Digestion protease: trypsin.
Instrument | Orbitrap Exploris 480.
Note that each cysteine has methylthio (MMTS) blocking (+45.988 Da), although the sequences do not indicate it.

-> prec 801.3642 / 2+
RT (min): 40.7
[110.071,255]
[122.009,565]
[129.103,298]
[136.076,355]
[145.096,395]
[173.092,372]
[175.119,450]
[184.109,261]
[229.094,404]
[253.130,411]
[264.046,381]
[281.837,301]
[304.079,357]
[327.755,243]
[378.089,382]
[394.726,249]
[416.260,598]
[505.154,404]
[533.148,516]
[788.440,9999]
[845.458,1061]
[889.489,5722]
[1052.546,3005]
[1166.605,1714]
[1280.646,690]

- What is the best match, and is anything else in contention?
  ATCNNYTPQFQLR
Probability: 99%

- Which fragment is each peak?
  136.076,imm Y
145.096,a2+
173.092,b2+
175.119,y1+
229.094,internal NN
264.046,internal CN
304.079,b3-H2O+
378.089,internal CNN
394.726,y6++
416.260,y3+
533.148,b5-NH3+
788.440,y6+
889.489,y7+
1052.546,y8+
1166.605,y9+
1280.646,y10+